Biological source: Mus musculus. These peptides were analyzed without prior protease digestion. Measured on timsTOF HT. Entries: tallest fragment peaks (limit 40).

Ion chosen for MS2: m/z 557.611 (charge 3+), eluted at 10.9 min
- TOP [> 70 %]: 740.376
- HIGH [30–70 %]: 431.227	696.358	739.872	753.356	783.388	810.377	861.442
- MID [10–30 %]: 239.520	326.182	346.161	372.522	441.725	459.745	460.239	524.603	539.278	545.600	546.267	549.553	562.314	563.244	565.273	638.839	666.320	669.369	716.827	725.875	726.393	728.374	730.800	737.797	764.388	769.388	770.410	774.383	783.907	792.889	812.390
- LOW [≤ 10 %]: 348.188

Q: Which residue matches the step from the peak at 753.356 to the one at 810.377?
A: Taking the difference yields 57.021, in agreement with glycine (G), residue mass 57.021.

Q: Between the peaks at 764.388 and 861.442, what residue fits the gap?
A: The residue matching the gap of 97.054 is proline (P), residue mass 97.053.

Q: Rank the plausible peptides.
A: SSRSFTSGPGARISSSS, confident

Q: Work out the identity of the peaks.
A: y9²⁺ (431.227) | y10²⁺ (459.745) | b5 (565.273) | b6 (666.320) | b14²⁺ (696.358) | b15²⁺ (739.872) | y15-NH3²⁺ (740.376) | b7 (753.356) | y8 (764.388) | b16-H2O²⁺ (774.383) | b16²⁺ (783.388) | b8 (810.377) | y9 (861.442)

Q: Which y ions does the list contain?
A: y8, y9 and y10.